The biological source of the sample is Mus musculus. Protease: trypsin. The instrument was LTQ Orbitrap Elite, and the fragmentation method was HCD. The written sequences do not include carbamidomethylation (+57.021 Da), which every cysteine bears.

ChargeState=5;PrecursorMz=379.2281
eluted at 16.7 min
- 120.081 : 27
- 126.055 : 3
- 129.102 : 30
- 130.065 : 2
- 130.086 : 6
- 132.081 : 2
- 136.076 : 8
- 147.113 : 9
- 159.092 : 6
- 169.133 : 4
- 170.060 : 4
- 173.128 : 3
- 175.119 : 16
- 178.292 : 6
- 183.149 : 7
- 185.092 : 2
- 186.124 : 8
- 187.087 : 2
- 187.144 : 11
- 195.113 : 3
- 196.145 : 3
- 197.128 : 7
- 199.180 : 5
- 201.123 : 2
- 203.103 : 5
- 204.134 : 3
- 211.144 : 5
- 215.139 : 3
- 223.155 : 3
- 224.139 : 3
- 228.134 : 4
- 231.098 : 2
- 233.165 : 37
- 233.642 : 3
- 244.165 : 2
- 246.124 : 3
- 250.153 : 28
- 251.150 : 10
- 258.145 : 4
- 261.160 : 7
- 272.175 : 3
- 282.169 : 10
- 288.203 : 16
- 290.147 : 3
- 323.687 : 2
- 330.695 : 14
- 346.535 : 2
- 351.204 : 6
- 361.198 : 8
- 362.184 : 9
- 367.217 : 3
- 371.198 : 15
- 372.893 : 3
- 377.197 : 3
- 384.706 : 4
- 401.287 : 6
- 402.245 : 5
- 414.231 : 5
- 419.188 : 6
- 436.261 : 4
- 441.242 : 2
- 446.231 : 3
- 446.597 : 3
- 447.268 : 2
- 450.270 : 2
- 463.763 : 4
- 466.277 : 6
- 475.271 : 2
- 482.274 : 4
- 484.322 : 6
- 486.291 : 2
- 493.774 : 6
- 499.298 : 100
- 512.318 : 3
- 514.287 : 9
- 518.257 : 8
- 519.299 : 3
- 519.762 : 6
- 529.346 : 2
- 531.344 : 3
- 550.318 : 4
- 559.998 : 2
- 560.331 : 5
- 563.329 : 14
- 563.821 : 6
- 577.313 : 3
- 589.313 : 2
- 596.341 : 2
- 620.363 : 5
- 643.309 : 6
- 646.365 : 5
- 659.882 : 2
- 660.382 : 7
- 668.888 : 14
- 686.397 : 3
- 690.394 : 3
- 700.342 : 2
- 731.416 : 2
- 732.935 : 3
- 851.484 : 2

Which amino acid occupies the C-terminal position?
Lysine, K.

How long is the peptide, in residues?
It contains 16 residues.

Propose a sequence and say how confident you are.
TLNVKPLVTHRFPLEK (near certain)

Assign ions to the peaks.
147.113  y1
486.291  y4
463.763  y7(2+)
514.287  y8(2+)
563.821  y9(2+)
620.363  y10(2+)
668.888  y11(2+)
732.935  y12(2+)
559.998  y14(3+)
215.139  b2
129.102  y1-H2O
130.086  y1-NH3
258.145  y2-H2O
659.882  y11-H2O(2+)
660.382  y11-NH3(2+)
197.128  b2-H2O
187.144  a2
120.081  imm F
560.331  y14(3+)+i

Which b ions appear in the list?
b2.

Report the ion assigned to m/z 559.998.
The peak at m/z 559.998 is y14(3+): the last 14 residues (NVKPLVTHRFPLEK), charge 3+.

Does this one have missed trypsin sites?
Total missed: 1 (after R11).

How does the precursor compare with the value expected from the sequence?
We calculate m/z 379.2281, so the error is -0.1 ppm.